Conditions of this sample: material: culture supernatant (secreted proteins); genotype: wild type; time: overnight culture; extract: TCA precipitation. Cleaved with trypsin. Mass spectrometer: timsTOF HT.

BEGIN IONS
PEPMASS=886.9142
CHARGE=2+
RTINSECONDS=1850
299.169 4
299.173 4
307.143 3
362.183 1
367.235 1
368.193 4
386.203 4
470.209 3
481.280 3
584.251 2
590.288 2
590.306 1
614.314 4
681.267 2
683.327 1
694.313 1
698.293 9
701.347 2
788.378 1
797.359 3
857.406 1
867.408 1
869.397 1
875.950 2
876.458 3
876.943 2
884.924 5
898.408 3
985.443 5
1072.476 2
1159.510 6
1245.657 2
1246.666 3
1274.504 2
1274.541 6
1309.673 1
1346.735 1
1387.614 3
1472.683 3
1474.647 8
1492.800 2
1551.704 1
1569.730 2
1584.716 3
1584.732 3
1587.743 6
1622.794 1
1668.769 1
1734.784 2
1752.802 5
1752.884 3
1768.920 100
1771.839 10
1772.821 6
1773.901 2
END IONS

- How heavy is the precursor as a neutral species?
  1771.814 Da, where the mass equals 2 times (m/z − 1.00728).

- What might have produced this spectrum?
  - NAISLN(deam)SSSTVNNYC(cam)K: firm, 99%

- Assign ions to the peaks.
  b3 299.173; y2 307.143; b4-H2O 368.193; b4 386.203; y3 470.209; b5-H2O 481.280; y4 584.251; b6 614.314; y5-NH3 681.267; b7-H2O 683.327; y12 2+ 694.313; y5 698.293; b7 701.347; b8 788.378; y6 797.359; b9-H2O 857.406; y7 898.408; y8 985.443; y9 1072.476; y10 1159.510; y11 1274.541; y12 1387.614; y13 1474.647; y14-H2O 1569.730; y14 1587.743; prec 1772.821